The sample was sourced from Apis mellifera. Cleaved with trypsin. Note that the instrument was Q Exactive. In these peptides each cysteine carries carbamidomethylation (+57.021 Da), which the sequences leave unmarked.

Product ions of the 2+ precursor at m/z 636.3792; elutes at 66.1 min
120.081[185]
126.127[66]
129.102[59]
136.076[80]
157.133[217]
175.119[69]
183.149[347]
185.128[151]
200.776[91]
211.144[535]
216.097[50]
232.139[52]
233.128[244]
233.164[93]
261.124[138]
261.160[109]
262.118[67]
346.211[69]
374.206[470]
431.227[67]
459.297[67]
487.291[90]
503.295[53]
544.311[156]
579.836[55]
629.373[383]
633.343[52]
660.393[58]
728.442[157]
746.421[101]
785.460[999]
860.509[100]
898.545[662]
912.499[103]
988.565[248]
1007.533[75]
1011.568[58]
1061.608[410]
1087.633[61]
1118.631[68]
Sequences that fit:
* AIVGASLTDILAK [0.90]
Mods: none
Chemical formula: C57H102N14O18
Precursor error: -4.6 ppm
Matched intensity: 13%
Protein match: Large ribosomal subunit protein eL24 (724142, A0A7M7G6U3)
Measured neutral mass: 1270.744 Da
Stretches of unproven order: A1-I2, G4-A5, S6-L7, T8-K13
Ions assigned: 660.39 = y6, 860.51 = y8, 988.57 = y10, 1087.63 = y11, 185.13 = b2, 129.10 = y1-H2O, 157.13 = a2